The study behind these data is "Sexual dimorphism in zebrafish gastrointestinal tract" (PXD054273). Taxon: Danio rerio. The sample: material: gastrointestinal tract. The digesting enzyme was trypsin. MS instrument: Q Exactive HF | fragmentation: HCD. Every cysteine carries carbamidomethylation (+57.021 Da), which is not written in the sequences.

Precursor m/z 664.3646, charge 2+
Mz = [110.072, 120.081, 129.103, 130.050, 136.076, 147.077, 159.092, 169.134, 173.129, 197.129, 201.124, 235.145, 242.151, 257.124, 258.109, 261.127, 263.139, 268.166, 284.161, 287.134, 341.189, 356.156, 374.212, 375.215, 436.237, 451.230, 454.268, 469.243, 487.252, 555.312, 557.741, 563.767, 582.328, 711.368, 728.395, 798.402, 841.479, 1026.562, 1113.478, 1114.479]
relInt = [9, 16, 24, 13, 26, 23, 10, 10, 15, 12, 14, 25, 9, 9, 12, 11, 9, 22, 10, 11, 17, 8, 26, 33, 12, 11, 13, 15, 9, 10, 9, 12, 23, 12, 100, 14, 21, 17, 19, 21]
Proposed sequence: LSTGGALPDKLQQ
Confidence: 0.90
Modifications: none; Formula: C57H98N16O20; Calculated monoisotopic mass: 1326.7143 Da; Precursor error: +0.2 ppm; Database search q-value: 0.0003; Source protein: Elastase 3 like isoform X1 (ela3l, A0A8M9QDY3); Protein's organism: Danio rerio; Neutral mass: 1326.715 Da; Residues whose order the peaks leave open: L1-S2, G4-A6, P8-Q12
Annotated peaks: y1-17 130.050; y1 147.077; a2 173.129; b2 201.124; int. LQ 242.151; y2-18 257.124; y2-17 258.109; b3-18 284.161; int. TGGA 287.134; int. LPDK 454.268; b6-18 469.243; b6 487.252; b7-18 582.328; y6-17 711.368; y6 728.395; y7 841.479; y10 1026.562